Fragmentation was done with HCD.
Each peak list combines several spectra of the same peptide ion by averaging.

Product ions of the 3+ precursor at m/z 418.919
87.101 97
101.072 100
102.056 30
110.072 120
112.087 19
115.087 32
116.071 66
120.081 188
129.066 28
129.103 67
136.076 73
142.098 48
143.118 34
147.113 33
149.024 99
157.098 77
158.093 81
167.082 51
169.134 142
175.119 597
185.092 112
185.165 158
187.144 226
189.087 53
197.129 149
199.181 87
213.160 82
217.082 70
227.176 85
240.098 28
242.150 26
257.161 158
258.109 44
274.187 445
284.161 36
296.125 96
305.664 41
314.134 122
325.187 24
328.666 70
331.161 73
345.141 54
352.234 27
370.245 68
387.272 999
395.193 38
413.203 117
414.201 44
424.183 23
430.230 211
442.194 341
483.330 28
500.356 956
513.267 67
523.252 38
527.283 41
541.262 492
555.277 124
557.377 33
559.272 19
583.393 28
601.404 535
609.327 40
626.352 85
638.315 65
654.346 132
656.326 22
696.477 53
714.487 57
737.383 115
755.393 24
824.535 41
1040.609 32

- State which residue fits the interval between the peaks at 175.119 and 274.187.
  The gap comes to 99.068. The residue that fits is valine (V), residue mass 99.068.

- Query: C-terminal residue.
  Arginine, R.

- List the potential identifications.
  VPSEQLTLLVR
Estimated probability: 99%

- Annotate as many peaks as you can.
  [(175.119, "y(1)"), (274.187, "y(2)"), (387.272, "y(3)"), (500.356, "y(4)"), (601.404, "y(5)"), (714.487, "y(6)"), (197.129, "b(2)"), (284.161, "b(3)"), (413.203, "b(4)"), (541.262, "b(5)"), (654.346, "b(6)"), (755.393, "b(7)"), (158.093, "y(1)-NH3"), (257.161, "y(2)-NH3"), (370.245, "y(3)-NH3"), (483.330, "y(4)-NH3"), (583.393, "y(5)-H2O"), (696.477, "y(6)-H2O"), (824.535, "y(7)-H2O"), (1040.609, "y(9)-H2O"), (395.193, "b(4)-H2O"), (523.252, "b(5)-H2O"), (737.383, "b(7)-H2O"), (169.134, "a(2)"), (513.267, "a(5)"), (626.352, "a(6)"), (157.098, "internal PS-CO"), (167.082, "internal PS-H2O"), (185.092, "internal PS"), (185.165, "internal LV-CO"), (189.087, "internal SE-CO"), (199.181, "internal LL-CO"), (213.160, "internal LV"), (217.082, "internal SE"), (227.176, "internal LL"), (240.098, "internal EQ-H2O"), (242.150, "internal QL"), (258.109, "internal EQ"), (296.125, "internal PSE-H2O"), (314.134, "internal PSE"), (345.141, "internal SEQ"), (442.194, "internal PSEQ"), (555.277, "internal PSEQL"), (656.326, "internal PSEQLT"), (101.072, "Imm-Q"), (102.056, "Imm-E"), (112.087, "Imm-R-NH3"), (414.201, "b(4) iso1")]

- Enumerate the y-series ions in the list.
  y1, y2, y3, y4, y5 and y6.